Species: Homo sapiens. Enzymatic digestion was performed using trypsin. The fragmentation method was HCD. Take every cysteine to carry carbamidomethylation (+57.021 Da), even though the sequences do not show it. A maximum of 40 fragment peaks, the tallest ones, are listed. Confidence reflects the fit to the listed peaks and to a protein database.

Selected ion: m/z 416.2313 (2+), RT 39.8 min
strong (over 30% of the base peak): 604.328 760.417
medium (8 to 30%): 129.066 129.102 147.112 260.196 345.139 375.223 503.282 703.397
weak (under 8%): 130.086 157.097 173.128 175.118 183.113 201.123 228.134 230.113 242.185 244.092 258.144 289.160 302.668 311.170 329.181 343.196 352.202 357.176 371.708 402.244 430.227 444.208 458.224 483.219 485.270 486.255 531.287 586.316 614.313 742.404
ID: AGVTQDLK, 0.99
Mods: none; Monoisotopic mass: 830.4498 Da; Explained intensity: 95%; Cleavages seen: 7 of 7; Protein: Testis-expressed protein 35 (TEX35, Q5T0J7); Residues: 46-53; Measured neutral mass: 830.448 Da; Order not shown by the fragments: none
Peak labels:
  129.07 b(2)
  129.10 y(1)-H2O
  130.09 y(1)-NH3
  147.11 y(1)
  157.10 int GV
  173.13 int VT-CO
  183.11 int VT-H2O
  201.12 int VT
  228.13 b(3)
  230.11 int TQ
  242.19 y(2)-H2O
  244.09 int QD
  258.14 int GVT
  260.20 y(2)
  302.67 y(5)²⁺
  311.17 b(4)-H2O
  329.18 b(4)
  343.20 y(6)-H2O²⁺
  345.14 int TQD
  352.20 y(6)²⁺
  357.18 int QDL
  371.71 y(7)-H2O²⁺
  375.22 y(3)
  444.21 int VTQD
  458.22 int TQDL
  485.27 y(4)-H2O
  486.26 y(4)-NH3
  503.28 y(4)
  586.32 y(5)-H2O
  604.33 y(5)
  703.40 y(6)
  742.40 y(7)-H2O
  760.42 y(7)